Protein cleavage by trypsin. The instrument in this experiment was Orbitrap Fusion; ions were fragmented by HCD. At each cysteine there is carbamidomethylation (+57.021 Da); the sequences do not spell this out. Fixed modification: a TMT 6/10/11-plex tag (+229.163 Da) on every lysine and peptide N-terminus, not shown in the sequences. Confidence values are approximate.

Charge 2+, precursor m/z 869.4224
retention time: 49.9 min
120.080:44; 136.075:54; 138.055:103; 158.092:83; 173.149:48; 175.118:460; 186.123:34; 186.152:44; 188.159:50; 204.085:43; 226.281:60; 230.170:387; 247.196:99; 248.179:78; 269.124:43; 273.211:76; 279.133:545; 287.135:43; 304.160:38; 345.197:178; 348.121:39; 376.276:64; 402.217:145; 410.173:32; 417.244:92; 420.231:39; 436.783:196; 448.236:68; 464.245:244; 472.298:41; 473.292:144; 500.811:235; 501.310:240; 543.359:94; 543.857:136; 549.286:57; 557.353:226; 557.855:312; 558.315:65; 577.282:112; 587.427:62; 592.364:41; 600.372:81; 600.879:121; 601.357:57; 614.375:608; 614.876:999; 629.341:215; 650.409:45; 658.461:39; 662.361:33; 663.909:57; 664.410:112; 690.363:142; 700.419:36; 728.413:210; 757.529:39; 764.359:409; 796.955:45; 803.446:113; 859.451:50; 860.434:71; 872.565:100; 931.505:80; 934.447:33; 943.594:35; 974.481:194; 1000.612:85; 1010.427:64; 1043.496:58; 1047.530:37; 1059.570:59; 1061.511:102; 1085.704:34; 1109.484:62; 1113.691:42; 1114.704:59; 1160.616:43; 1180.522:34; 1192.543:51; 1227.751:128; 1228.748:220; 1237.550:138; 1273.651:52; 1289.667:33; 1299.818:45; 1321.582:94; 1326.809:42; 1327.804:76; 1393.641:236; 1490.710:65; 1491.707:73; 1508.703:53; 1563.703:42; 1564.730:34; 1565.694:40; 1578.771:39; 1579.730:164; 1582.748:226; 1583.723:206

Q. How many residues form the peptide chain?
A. 14 residues long.

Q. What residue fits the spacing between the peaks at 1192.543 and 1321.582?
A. The two peaks differ by 129.039; this matches glutamate (E), residue mass 129.043.

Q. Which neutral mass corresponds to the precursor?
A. 1736.830 Da, found by subtracting 1.00728 from the m/z and multiplying the difference by 2.

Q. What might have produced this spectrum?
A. DGVGAVMDSMELER (99%)

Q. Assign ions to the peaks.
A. 175.118: y_1, 764.359: y_6, 230.170: intact tag, 1393.641: y_13, 629.341: b_5, 728.413: b_6, 974.481: b_8, 345.197: b_1, 402.217: b_2, 473.292: a_3, 1237.550: y_11, 1061.511: b_9, 1321.582: b_11, 417.244: y_3, 158.092: y_1-NH3, 1010.427: y_8, 1109.484: y_9, 1043.496: b_9-H2O, 1192.543: b_10, 859.451: b_7, 287.135: y_2-NH3, 1563.703: b_13, 348.121: int. SME, 304.160: y_2, 700.419: a_6, 1180.522: y_10

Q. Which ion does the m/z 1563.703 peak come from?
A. Ion: b_13. m/z: 1563.703. Corresponds to the first 13 residues (DGVGAVMDSMELE), charge 1+.

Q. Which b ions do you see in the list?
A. b1, b2, b5, b6, b7, b8, b9, b10, b11 and b13.

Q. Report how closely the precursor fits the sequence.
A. Error in ppm: +1.5 (calculated m/z 869.4211).

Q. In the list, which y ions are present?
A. y1, y2, y3, y6, y8, y9, y10, y11 and y13.